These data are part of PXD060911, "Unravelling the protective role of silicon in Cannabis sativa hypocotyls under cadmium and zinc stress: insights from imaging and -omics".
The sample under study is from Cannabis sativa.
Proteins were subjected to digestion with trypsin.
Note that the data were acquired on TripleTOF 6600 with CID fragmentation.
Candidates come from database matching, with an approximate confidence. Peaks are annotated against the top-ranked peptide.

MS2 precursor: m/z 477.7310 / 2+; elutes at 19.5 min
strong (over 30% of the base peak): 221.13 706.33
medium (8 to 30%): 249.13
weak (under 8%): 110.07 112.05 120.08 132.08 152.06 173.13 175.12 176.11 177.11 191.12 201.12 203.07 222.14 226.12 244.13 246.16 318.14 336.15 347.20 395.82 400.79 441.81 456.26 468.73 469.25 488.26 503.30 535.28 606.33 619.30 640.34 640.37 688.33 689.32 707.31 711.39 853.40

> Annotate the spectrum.
m/z 246.16: y2 +AR
m/z 488.26: y4 +NQ
m/z 619.30: y5 +M
m/z 706.33: y6 +S
m/z 853.40: y7 +F
m/z 249.13: b2 +TF
m/z 336.15: b3 +S
m/z 688.33: y6-H2O
m/z 221.13: a2
m/z 468.73: p-H2O²⁺
m/z 120.08: immonium F

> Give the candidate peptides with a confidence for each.
TFSMNQAR
Est. probability: 0.98
Competing matches: none close

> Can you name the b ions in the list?
b2 and b3.

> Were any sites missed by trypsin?
No, none.

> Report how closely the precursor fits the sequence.
We calculate m/z 477.7267, so the error is +8.9 ppm.